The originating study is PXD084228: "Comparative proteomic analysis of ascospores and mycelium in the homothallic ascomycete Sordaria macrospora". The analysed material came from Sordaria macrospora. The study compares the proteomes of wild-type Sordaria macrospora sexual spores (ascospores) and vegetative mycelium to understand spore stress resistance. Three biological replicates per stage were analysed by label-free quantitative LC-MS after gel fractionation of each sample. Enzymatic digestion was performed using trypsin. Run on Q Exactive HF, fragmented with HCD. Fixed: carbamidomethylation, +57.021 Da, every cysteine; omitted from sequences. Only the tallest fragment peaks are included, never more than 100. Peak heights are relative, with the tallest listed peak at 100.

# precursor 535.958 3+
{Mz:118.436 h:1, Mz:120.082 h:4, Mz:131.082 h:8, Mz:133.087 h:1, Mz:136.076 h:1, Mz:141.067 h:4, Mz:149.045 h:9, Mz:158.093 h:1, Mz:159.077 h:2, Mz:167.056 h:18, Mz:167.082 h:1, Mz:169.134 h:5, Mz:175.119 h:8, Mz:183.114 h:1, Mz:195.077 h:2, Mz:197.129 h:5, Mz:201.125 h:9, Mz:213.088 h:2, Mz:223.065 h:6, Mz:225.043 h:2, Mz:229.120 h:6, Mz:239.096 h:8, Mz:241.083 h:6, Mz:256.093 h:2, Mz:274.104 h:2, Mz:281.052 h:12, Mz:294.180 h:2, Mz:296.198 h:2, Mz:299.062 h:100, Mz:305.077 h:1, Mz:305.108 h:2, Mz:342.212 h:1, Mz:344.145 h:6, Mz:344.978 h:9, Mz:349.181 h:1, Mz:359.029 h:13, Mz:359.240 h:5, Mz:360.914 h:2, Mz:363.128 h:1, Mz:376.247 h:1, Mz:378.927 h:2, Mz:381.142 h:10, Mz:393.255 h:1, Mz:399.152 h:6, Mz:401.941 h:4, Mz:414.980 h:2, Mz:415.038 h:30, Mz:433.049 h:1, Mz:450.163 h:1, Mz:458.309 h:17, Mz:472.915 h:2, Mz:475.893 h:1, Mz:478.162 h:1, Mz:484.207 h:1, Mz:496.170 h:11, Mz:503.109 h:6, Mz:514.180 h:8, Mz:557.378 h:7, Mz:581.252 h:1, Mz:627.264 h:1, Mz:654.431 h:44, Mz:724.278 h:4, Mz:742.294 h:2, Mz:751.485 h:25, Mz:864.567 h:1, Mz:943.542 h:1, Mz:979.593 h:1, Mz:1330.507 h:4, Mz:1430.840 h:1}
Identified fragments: 175.119 (y1), 359.240 (y3), 458.309 (y4), 557.378 (y5), 654.431 (y6), 751.485 (y7), 376.247 (y7++), 864.567 (y8), 979.593 (y9), 241.083 (b2), 399.152 (b4), 514.180 (b5), 627.264 (b6), 742.294 (b7), 158.093 (y1-NH3), 342.212 (y3-NH3), 381.142 (b4-H2O), 496.170 (b5-H2O), 724.278 (b7-H2O), 213.088 (a2), 256.093 (internal GTD-H2O), 274.104 (internal GTD), 294.180 (internal PPV), 296.198 (internal PVV), 344.145 (internal DLD)
Best hit: [-17.0265]-QEGTDLDLPPVVLAR - 99%
Mods: cyclisation to pyroglutamate on the N-terminus
Chemical formula: C71H116N18O24
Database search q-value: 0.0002
From protein: Peptidase M20 dimerisation domain-containing protein (SMACR_06937, A0A8S8ZS56)
Residues: 125-139
Species: Sordaria macrospora
Residues the ladder does not order: Q1-E2, G3-T4, L13-A14